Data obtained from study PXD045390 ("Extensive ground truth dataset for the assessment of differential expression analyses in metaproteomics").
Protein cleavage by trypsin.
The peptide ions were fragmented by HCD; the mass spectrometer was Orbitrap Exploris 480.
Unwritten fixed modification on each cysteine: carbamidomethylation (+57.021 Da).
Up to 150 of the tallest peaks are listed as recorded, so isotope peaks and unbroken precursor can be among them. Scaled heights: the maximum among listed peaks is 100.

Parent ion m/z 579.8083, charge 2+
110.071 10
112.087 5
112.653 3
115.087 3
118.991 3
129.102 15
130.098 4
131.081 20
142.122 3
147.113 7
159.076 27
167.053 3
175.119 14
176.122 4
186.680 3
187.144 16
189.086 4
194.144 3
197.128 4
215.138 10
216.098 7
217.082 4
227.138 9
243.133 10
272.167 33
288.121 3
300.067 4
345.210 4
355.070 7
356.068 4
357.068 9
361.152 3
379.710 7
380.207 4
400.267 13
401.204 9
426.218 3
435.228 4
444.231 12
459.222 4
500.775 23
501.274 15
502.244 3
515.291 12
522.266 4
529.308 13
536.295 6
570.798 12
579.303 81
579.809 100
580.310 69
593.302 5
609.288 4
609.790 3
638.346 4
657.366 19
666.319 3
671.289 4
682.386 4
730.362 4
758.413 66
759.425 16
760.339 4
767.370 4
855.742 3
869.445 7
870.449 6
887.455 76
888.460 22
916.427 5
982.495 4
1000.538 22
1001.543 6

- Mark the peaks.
  175.119 = y1, 272.167 = y2, 400.267 = y3, 529.308 = y4, 657.366 = y5, 758.413 = y6, 379.710 = y6²⁺, 1000.538 = y8, 500.775 = y8²⁺, 536.295 = y9²⁺, 159.076 = b2, 401.204 = b4, 502.244 = b5, 887.455 = b8, 444.231 = b8²⁺, 869.445 = b8-H2O, 435.228 = b8-H2O²⁺, 131.081 = a2, 570.798 = precursor-H2O²⁺, 579.809 = precursor²⁺, 215.138 = internal-IE-CO, 243.133 = internal-IE, 112.087 = R-NH3 immonium, 176.122 = y1 isotope, 501.274 = y8²⁺ isotope, 580.310 = precursor²⁺ isotope, 870.449 = b8-H2O isotope, 888.460 = b8 isotope, 1001.543 = y8 isotope

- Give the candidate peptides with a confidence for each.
  SAIETQEKPR
Confidence: 99%

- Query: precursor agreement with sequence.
  The expected m/z is 579.8093, making the error -1.7 ppm.